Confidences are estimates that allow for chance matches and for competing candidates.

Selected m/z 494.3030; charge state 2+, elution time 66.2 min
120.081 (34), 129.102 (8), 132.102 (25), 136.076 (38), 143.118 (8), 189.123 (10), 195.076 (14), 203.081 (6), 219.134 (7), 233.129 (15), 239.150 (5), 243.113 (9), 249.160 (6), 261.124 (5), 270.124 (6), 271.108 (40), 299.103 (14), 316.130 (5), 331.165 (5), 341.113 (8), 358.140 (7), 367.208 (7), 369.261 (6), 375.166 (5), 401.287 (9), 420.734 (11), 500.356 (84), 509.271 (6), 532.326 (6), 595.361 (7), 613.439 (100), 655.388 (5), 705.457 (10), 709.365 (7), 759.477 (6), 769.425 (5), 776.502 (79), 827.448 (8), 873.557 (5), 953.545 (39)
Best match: NPYIVRLI, probability 99%
Modifications: none; Monoisotopic mass: 986.5913 Da; Protein match: Tyrosine-protein kinase ZAP-70 (ZAP70, P43403); Location: 395-402; Residues whose order the peaks leave open: R6-L7
Fragment annotation:
120.081 34 unassigned
129.102 8 unassigned
132.102 25 y1
136.076 38 immonium Y
143.118 8 unassigned
189.123 10 unassigned
195.076 14 b2-NH3
203.081 6 unassigned
219.134 7 unassigned
233.129 15 internal-PY-CO
239.150 5 unassigned
243.113 9 unassigned
249.160 6 unassigned
261.124 5 internal-PY
270.124 6 unassigned
271.108 40 unassigned
299.103 14 unassigned
316.130 5 unassigned
331.165 5 unassigned
341.113 8 unassigned
358.140 7 b3-NH3
367.208 7 unassigned
369.261 6 internal-IVR
375.166 5 b3
401.287 9 y3
420.734 11 unassigned
500.356 84 y4
509.271 6 unassigned
532.326 6 internal-YIVR
595.361 7 unassigned
613.439 100 y5
655.388 5 unassigned
705.457 10 unassigned
709.365 7 unassigned
759.477 6 y6-NH3
769.425 5 unassigned
776.502 79 y6
827.448 8 unassigned
873.557 5 y7
953.545 39 unassigned

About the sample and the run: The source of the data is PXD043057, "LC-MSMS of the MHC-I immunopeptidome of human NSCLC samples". Sampled organism(s): Homo sapiens. The sample: material: lung tumor tissue; clinical group: non-small cell lung carcinoma; extract: MHC class I immunoprecipitation (W6/32), eluted peptides. A protease was not used on the sample before the peptides were measured. Mass spectrometer: orbitrap.